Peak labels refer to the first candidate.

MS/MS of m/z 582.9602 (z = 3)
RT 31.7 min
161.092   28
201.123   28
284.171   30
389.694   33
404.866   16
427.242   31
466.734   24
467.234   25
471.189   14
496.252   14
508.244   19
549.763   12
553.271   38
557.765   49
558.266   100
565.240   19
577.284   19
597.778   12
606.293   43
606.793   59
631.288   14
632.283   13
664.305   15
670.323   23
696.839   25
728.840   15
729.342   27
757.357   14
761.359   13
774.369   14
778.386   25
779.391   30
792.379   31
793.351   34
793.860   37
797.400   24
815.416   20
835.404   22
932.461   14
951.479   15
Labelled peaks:
- 201.12: a2
- 284.17: y2
- 389.69: y7++
- 466.73: y9++
- 467.23: y9++ M+1
- 496.25: y4
- 553.27: y5
- 577.28: p-NH3+++
- 632.28: int PQGPDH
- 664.31: y6-NH3
- 761.36: y7-NH3
- 778.39: y7
- 792.38: b15-NH3++
- 797.40: b7-H2O
- 815.42: b7
- 835.40: y8
- 932.46: y9
- 951.48: b9-H2O
Possible sequences:
- EVEKLESPGPQGPDHK (90%)
Mods: none
Calculated monoisotopic mass: 1745.8584 Da
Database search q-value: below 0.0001
Taxon: Cricetulus griseus

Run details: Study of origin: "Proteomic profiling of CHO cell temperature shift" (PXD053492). This one is from Cricetulus griseus. Experimental condition: strain: CHO-K1 (monoclonal antibody producing); material: cells; medium: SFM-II; treatment: 37 °C (no shift). Digestion enzyme: trypsin. Run on Orbitrap Eclipse, fragmented with HCD.